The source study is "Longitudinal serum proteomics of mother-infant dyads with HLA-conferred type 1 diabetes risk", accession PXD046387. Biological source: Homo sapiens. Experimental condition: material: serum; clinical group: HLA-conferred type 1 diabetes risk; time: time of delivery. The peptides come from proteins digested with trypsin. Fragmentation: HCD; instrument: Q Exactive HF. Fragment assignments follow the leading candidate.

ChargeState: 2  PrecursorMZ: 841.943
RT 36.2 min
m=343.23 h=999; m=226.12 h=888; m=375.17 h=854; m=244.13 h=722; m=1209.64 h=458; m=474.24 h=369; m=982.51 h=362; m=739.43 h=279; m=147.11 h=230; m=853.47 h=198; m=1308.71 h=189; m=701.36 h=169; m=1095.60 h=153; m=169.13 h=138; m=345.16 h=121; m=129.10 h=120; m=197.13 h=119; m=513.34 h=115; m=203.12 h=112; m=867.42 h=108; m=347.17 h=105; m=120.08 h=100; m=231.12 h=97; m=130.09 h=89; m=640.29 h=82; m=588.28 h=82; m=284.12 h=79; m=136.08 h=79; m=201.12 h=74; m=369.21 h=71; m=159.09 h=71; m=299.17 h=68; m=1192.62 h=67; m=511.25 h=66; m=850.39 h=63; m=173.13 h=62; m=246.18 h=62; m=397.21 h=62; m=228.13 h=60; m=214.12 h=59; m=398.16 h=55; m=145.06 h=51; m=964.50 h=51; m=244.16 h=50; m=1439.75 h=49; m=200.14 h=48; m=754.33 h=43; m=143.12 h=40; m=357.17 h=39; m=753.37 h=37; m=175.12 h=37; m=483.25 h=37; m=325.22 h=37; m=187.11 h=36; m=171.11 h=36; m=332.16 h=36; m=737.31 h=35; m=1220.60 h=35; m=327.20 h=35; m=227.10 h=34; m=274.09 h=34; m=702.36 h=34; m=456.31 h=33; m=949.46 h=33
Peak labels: 147.11 -> y_1 +K, 246.18 -> y_2 +V, 343.23 -> y_3 +P, 456.31 -> y_4 +I, 513.34 -> y_5 +G, 739.43 -> y_7 +PE, 853.47 -> y_8 +N, 982.51 -> y_9 +E, 1095.60 -> y_10 +I, 1209.64 -> y_11 +N, 1308.71 -> y_12 +V, 1439.75 -> y_13 +M, 145.06 -> b_1 +(+43.01)-T, 244.13 -> b_2 +V, 375.17 -> b_3 +M, 474.24 -> b_4 +V, 588.28 -> b_5 +N, 701.36 -> b_6 +I, 129.10 -> y_1-H2O, 130.09 -> y_1-NH3, 325.22 -> y_3-H2O, 964.50 -> y_9-H2O, 483.25 -> y_9-NH3++, 1192.62 -> y_11-NH3, 226.12 -> b_2-H2O, 347.17 -> a_3, 143.12 -> internal-GI-CO, 169.13 -> internal-PV-CO, 171.11 -> internal-GI, 197.13 -> internal-PV, 200.14 -> internal-NI-CO, 203.12 -> internal-VM-CO, 214.12 -> internal-VN, 227.10 -> internal-PE, 228.13 -> internal-NI, 231.12 -> internal-VM, 284.12 -> internal-PEG, 327.20 -> internal-VNI, 345.16 -> internal-MVN, 357.17 -> internal-NIE, 397.21 -> internal-PEGI, 398.16 -> internal-NPEG
Leading candidate: (+43.01)-TVMVNIENPEGIPVK
Chance of being right: 0.90
Alternative assignments: none
Chemical formula: C73H123N19O24S; Cleavages seen: 13 of 14; Protein match: Complement C3 (C3, P01024); Precursor neutral mass: 1681.871 Da